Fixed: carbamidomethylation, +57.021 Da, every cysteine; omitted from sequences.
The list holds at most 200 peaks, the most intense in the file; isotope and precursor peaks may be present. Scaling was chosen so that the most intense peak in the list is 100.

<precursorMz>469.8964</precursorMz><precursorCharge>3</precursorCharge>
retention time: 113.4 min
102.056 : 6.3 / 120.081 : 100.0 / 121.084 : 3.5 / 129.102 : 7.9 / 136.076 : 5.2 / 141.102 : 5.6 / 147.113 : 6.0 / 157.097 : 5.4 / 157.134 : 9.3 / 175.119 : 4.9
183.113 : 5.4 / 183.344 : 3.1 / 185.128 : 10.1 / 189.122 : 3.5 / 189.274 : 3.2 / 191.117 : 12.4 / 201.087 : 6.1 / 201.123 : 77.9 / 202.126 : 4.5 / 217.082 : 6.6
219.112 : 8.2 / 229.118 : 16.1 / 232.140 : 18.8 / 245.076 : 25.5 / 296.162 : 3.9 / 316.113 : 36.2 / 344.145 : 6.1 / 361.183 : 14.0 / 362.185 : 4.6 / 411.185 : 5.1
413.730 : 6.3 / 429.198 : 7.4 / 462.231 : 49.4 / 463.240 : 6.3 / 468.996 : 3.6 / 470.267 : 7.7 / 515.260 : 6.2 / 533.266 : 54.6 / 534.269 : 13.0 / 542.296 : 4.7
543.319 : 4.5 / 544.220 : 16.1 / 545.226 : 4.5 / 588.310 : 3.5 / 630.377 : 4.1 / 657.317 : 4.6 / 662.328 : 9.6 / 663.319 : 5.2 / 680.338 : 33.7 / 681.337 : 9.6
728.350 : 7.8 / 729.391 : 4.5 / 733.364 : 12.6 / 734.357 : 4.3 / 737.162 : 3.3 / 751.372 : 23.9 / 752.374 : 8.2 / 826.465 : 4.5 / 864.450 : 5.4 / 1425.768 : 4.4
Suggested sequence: DLDEALAFATEGR
Posterior probability: 99%
PTMs: none; Chemical formula: C60H94N16O23; Monoisotopic mass: 1406.6678 Da; Precursor mass error: -0.3 ppm; Order not fixed by the main ion series: D1-L2, E4-A5
Identified fragments:
m/z 102.056: immonium E
m/z 120.081: immonium F
m/z 121.084: immonium F isotope
m/z 157.134: AL-CO internal
m/z 175.119: y1
m/z 185.128: AL internal
m/z 191.117: AF-CO internal
m/z 201.087: EA internal
m/z 201.123: a2
m/z 202.126: a2 isotope
m/z 217.082: DE-CO internal
m/z 219.112: AF internal
m/z 229.118: b2
m/z 232.140: y2
m/z 245.076: DE internal
m/z 316.113: DEA internal
m/z 344.145: b3
m/z 361.183: y3
m/z 362.185: y3 isotope
m/z 429.198: LDEA internal
m/z 462.231: y4
m/z 515.260: y5-H2O
m/z 533.266: y5
m/z 534.269: y5 isotope
m/z 544.220: b5
m/z 545.226: b5 isotope
m/z 657.317: b6
m/z 662.328: y6-H2O
m/z 663.319: y6-NH3
m/z 680.338: y6
m/z 681.337: y6 isotope
m/z 728.350: b7
m/z 733.364: y7-H2O
m/z 734.357: y7-NH3
m/z 751.372: y7
m/z 752.374: y7 isotope
m/z 864.450: y8

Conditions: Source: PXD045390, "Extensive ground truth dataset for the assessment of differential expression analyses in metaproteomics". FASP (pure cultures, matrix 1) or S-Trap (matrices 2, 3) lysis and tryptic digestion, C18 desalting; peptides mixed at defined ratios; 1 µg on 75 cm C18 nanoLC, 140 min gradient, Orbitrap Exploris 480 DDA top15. Protease for the digest: trypsin. Fragmentation by HCD; spectra measured on Orbitrap Exploris 480.